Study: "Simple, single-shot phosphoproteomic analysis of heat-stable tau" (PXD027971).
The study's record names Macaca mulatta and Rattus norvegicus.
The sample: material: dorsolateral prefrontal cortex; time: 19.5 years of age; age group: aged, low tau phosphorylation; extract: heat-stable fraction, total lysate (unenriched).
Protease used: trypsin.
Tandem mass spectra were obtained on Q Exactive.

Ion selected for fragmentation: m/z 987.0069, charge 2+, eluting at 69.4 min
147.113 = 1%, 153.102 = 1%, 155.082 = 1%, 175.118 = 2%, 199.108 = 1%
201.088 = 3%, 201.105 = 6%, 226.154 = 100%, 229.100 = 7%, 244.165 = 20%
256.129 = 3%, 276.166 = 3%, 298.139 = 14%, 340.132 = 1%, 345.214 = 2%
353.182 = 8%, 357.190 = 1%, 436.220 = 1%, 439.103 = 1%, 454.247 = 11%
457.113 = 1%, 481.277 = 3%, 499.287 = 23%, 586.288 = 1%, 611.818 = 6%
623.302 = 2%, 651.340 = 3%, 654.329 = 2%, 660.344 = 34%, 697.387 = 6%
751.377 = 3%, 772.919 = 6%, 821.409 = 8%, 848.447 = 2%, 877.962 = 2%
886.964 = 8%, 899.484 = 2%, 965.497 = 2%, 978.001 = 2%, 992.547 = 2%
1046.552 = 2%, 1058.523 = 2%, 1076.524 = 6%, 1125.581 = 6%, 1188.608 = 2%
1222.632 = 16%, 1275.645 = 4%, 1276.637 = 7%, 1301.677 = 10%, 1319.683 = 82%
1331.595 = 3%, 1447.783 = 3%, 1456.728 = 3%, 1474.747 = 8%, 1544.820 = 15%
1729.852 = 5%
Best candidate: AEPMPKPPPETTPTPGTPK
Assignment confidence: confident, 99%
Modified residues: none
Molecular formula: C88H141N21O28S
Monoisotopic mass: 1971.9976 Da
Mass error: +0.9 ppm
Cleavages seen: 13 of 18
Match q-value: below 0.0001
Precursor neutral mass: 1971.999 Da
What each peak is: y1+ (147.11), PG internal (155.08), TP internal (199.11), b2+ (201.09), PM-CO internal (201.11), y2-H2O+ (226.15), PM internal (229.10), y2+ (244.17), TPG internal (256.13), b3+ (298.14), y3+ (345.21), PTPG internal (353.18), PMPK internal (454.25), y5-H2O+ (481.28), y5+ (499.29), y12++ (611.82), PPPETT internal (623.30), y13-H2O++ (651.34), b6+ (654.33), y13++ (660.34), y7+ (697.39), b7+ (751.38), y15++ (772.92), y17-H2O++ (877.96), y17++ (886.96), y9+ (899.48), precursor-H2O++ (978.00), y11+ (1125.58), y12+ (1222.63), b12+ (1276.64), y13-H2O+ (1301.68), y13+ (1319.68), y14+ (1447.78), b14-H2O+ (1456.73), y15+ (1544.82), b17+ (1729.85)